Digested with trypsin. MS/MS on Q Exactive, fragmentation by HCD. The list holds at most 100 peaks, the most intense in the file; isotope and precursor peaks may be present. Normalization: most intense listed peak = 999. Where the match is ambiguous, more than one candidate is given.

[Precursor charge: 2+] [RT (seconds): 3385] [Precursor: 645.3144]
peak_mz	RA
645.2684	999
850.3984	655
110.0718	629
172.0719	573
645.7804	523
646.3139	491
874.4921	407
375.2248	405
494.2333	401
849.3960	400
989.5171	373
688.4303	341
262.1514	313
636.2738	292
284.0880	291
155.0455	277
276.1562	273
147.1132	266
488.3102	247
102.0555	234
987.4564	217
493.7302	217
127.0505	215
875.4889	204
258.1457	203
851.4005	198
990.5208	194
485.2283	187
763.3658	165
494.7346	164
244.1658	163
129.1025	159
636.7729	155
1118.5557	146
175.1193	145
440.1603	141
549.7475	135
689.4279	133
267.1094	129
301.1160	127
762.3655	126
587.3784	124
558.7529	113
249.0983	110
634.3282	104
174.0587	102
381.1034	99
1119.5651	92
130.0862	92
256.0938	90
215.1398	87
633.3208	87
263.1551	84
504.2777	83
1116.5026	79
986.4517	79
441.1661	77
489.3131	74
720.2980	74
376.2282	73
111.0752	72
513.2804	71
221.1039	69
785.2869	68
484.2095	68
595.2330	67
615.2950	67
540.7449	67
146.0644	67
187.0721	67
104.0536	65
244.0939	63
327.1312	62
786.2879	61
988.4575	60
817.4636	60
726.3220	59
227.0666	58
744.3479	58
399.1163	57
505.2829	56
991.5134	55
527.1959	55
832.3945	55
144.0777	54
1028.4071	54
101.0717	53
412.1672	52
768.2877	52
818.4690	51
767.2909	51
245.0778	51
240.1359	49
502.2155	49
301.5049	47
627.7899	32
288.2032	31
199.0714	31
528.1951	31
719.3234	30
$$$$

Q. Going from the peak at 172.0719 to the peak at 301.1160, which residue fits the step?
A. The match is glutamate (E): gap 129.0441, residue mass 129.0426.

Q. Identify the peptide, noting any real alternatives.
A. GNEDGETVIVEK - confident, 99%

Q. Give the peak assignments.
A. 102.0555 = E immonium | 129.1025 = y1-H2O | 130.0862 = y1-NH3 | 144.0777 = a2 | 147.1132 = y1 | 155.0455 = b2-NH3 | 172.0719 = b2 | 258.1457 = y2-H2O | 276.1562 = y2 | 284.0880 = b3-NH3 | 301.1160 = b3 | 375.2248 = y3 | 376.2282 = y3 isotope | 399.1163 = b4-NH3 | 488.3102 = y4 | 489.3131 = y4 isotope | 587.3784 = y5 | 688.4303 = y6 | 689.4279 = y6 isotope | 817.4636 = y7 | 818.4690 = y7 isotope | 874.4921 = y8 | 875.4889 = y8 isotope | 989.5171 = y9 | 990.5208 = y9 isotope | 1118.5557 = y10 | 1119.5651 = y10 isotope

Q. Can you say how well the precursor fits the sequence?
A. The error is -0.3 ppm, given a calculated m/z of 645.3146.

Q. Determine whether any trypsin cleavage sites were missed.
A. The peptide contains none.

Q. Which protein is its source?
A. Syntaxin-2 (STX2, A0A8V0ZR60, Gallus gallus), residues 13 to 24.